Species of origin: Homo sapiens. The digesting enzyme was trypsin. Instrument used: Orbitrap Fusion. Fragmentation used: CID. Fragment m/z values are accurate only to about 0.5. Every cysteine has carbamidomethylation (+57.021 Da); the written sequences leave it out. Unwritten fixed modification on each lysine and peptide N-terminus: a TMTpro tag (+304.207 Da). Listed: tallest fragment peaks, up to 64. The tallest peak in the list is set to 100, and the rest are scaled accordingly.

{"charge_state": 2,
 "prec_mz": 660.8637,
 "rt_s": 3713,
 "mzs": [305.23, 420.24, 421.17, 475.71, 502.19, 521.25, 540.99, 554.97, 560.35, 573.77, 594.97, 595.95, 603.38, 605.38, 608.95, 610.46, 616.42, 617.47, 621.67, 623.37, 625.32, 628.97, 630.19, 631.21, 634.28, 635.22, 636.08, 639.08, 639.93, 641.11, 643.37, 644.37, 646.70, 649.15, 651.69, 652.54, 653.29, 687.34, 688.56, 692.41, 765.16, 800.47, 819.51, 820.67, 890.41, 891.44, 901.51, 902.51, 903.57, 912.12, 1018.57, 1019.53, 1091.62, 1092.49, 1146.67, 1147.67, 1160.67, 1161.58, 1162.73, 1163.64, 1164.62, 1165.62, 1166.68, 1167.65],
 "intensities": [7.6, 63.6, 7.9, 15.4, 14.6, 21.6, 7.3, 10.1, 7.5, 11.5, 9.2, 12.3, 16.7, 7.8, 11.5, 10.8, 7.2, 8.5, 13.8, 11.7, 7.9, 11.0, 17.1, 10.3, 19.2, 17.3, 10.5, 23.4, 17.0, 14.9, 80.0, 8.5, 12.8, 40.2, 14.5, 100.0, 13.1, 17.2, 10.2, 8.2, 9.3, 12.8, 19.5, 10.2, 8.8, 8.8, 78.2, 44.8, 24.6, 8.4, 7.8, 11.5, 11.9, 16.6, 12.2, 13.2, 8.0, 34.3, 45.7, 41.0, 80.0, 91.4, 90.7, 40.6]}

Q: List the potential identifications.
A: DTLGQAQQR
Certainty: 99%

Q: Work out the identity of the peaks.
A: 420.24 b1+ | 421.17 b1+ isotope | 502.19 y4+ | 521.25 b2+ | 616.42 b3-H2O+ | 630.19 y5+ | 634.28 b3+ | 687.34 y6+ | 800.47 y7+ | 819.51 b5+ | 820.67 b5+ isotope | 890.41 b6+ | 901.51 y8+ | 902.51 y8+ isotope | 1018.57 b7+ | 1146.67 b8+